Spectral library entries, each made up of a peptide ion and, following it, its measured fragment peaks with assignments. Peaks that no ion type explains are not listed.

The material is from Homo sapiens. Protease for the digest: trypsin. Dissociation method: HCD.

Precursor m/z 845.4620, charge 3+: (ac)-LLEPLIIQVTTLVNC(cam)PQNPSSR
[175.119,35] y1+
[183.149,25] int(PL-CO)
[197.129,10] int(TL-H2O)
[199.180,15] int(LI-CO)
[200.139,17] int(QV-CO)
[201.123,9] int(VT)
[211.144,49] int(PL)
[215.139,13] int(TL)
[226.119,12] int(PQ)
[227.175,15] int(LI)
[228.134,17] int(QV)
[241.191,75] a2+
[242.150,33] int(IQ)
[243.134,11] int(LE)
[251.175,11] b2-H2O+
[269.186,56] b2+
[324.228,46] int(PLI)
[340.162,13] int(PQN)
[355.234,11] int(IIQ)
[393.199,11] y7++
[398.228,43] b3+
[437.312,16] int(PLII)
[446.236,58] y4+
[495.281,20] b4+
[560.279,18] y5+
[565.371,25] int(PLIIQ)
[580.371,10] a5+
[608.366,37] b5+
[664.439,15] int(PLIIQV)
[721.450,45] b6+
[785.391,100] y7+
[834.535,12] b7+
[945.421,37] y8+
[1059.464,90] y9+
[1158.532,56] y10+
[1271.615,20] y11+
[1372.665,22] y12+
[1473.712,29] y13+
[1572.781,12] y14+
[1700.836,9] y15+
Confidence in the match: secure

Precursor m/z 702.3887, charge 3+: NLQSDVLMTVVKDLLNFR
[101.071,24] immonium Q
[104.053,7] immonium M
[120.081,32] immonium F
[173.128,8] int(TV-CO)
[175.119,16] y1+
[183.113,21] int(TV-H2O)
[200.139,100] a2+
[201.122,9] int(TV)
[228.134,26] b2+
[242.149,9] int(LQ)
[302.134,11] int(SDV)
[339.164,7] b3-NH3+
[356.193,11] b3+
[415.219,8] int(SDVL)
[436.230,4] y3+
[602.859,12] y10++
[662.401,24] y5+
[668.379,13] y11++
[724.921,17] y12++
[725.421,17] y12++ M+1
[774.446,13] y13++
[777.423,22] y6+
[831.959,6] y14++
[832.462,11] y14++ M+1
[875.481,41] y15++
[905.520,22] y7+
[930.506,12] y16-H2O++
[931.000,27] y16-NH3++
[939.510,28] y16++
[1004.593,30] y8+
[1103.661,14] y9+
[1204.695,27] y10+
[1335.745,18] y11+
Confidence in the match: secure